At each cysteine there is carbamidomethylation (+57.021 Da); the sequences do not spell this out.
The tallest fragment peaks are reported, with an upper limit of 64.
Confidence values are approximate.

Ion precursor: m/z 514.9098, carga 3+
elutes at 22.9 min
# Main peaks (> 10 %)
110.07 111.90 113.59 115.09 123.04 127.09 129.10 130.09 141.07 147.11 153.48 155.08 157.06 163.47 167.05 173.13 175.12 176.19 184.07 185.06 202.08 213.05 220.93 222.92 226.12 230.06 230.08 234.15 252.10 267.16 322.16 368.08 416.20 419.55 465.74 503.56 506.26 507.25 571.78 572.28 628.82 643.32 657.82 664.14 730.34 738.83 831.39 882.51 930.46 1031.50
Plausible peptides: {"NDGPQTVTSHGQSSK": "99%"}
Modifications: none
Molecular formula: C61H99N21O26
Calculated mass: 1541.7070 Da
Error: +0.4 ppm
Matched intensity: 65%
Bond coverage: 10 of 14
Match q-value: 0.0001
Measured neutral mass: 1541.708 Da
Stretches of unproven order: N1-D2, P4-Q5, G11-S13
Fragment ions:
129.10 y1-H2O
831.39 y8
230.08 b2
506.26 y5
730.34 y7
202.08 a2
416.20 y8(2+)
572.28 y11-NH3(2+) M+1
628.82 y12(2+)
322.16 y6(2+)
1031.50 y10
643.32 y6
571.78 y11-NH3(2+)
930.46 y9
110.07 immonium H
147.11 y1
226.12 PQ internal
465.74 y9(2+)
130.09 y1-NH3
419.55 y12(3+)
127.09 GP-CO internal
213.05 b2-NH3
234.15 y2
507.25 y10-H2O(2+)
155.08 GP internal

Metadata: In terms of species, the sample is from Drosophila melanogaster. Conditions of this sample: material: whole adult flies; extract: anti-GFP immunoprecipitate. Proteins were digested with trypsin. Analysis was carried out on Q Exactive.